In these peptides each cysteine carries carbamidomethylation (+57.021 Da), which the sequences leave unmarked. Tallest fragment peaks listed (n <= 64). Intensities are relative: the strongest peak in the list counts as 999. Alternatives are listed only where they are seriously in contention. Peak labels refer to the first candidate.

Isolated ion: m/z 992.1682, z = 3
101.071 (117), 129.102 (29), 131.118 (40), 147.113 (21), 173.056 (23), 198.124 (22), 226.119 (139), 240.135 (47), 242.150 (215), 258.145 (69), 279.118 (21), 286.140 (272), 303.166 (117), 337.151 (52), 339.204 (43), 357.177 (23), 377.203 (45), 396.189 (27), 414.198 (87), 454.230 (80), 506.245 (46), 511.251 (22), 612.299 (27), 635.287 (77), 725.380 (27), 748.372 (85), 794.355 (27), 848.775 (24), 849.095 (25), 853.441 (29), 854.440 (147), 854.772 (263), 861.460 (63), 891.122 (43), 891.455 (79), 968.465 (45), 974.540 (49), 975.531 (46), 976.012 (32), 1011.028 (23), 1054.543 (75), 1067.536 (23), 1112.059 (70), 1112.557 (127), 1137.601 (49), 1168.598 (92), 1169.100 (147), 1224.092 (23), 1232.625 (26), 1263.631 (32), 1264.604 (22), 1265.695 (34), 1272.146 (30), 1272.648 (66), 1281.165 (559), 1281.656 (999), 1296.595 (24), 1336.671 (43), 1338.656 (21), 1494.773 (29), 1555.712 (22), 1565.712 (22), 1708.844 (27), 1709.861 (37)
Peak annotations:
ion	m/z
y1 +K	147.11
y3 +TE	377.20
y4 +E	506.25
y5 +E	635.29
y6 +L	748.37
y7 +L	861.46
y8 +L	974.54
y9 +Y	1137.60
y10 +K	1265.70
y12 +ND	1494.77
y17^2	1011.03
y18^2 +S	1054.54
y19^2 +D	1112.06
y20^2 +L	1168.60
y21^2 +Q	1232.63
y22^2 +P	1281.17
b2 +GD	173.06
b3 +I	286.14
b4 +Q	414.20
b5 +P	511.25
y1-H2O	129.10
y22-H2O^2	1272.15
y22-NH3^2	1272.65
y23-NH3^2	1336.67
b4-H2O	396.19
a3	258.15
int. IQP	339.20
int. DIQ	357.18
int. DIQP	454.23
int. PQLDSA	612.30
imm. Q	101.07
y19^2 13C	1112.56
y20^2 13C	1169.10
y22^2 13C	1281.66
Top candidate: GDIQPQLDSALQDVNDKYLLLEETEK
Probability: 0.99
Elemental formula: C129H208N32O48 | Intensity explained: 68% | Residues the ladder does not order: G1-D2, A10-V14, N15-D16, T24-E25

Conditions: The sample was taken from Homo sapiens. Recorded for this sample: extract: whole proteome; method: triplex SILAC (light/medium/heavy), basic reversed-phase fractionation, Q Exactive; silac mix: light DMSO, medium lenalidomide 1 uM, heavy lenalidomide 10 uM; fraction: 03. The proteins underwent trypsin digestion. Fragmented using HCD.